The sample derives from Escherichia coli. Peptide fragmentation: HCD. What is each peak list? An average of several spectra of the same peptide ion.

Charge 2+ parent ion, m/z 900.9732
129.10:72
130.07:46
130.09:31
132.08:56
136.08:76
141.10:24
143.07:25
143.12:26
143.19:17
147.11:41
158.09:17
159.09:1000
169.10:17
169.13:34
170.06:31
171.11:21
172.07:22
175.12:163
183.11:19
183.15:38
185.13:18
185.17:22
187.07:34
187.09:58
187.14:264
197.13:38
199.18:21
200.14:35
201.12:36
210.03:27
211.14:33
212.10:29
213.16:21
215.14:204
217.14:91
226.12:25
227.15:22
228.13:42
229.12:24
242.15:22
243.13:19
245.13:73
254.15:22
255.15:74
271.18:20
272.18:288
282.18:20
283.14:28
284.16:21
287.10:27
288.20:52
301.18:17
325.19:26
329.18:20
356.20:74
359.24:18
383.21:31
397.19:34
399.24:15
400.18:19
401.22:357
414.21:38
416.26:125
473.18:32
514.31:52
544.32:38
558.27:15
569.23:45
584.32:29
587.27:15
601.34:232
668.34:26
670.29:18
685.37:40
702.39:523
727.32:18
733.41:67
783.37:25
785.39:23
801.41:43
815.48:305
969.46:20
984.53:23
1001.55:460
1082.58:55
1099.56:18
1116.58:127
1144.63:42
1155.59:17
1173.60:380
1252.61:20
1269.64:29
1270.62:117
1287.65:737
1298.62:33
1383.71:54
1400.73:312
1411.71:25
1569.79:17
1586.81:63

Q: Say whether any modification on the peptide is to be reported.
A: No.

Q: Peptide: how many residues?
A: Residue count: 16.

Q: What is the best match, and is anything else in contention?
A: TLWINGDWITGQGALR (confidence 99%)

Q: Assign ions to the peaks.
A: y1-NH3 158.09; W immonium 159.09; int(NG) 172.07; y1 175.12; int(AL) 185.13; a2 187.14; b2-H2O 197.13; int(IN-CO) 200.14; b2 215.14; int(IN) 228.13; int(GAL) 242.15; y2-NH3 271.18; int(NGD) 287.10; y2 288.20; y3 359.24; b3-H2O 383.21; y4-NH3 399.24; int(INGD) 400.18; b3 401.22; int(WIN) 414.21; y4 416.26; int(NGDW) 473.18; b4 514.31; y5 544.32; y6-NH3 584.32; y6 601.34; b6-NH3 668.34; b6 685.37; y7 702.39; b7-NH3 783.37; y14-NH3²⁺ 785.39; y8 815.48; y9-NH3 984.53; y9 1001.55; b9 1099.56; y10 1116.58; y11-H2O 1155.59; y11 1173.60; y12-H2O 1269.64; y12-NH3 1270.62; y12 1287.65; y13-NH3 1383.71; y13 1400.73; y14-NH3 1569.79; y14 1586.81

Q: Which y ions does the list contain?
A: y1, y2, y3, y4, y5, y6, y7, y8, y9, y10, y11, y12, y13 and y14.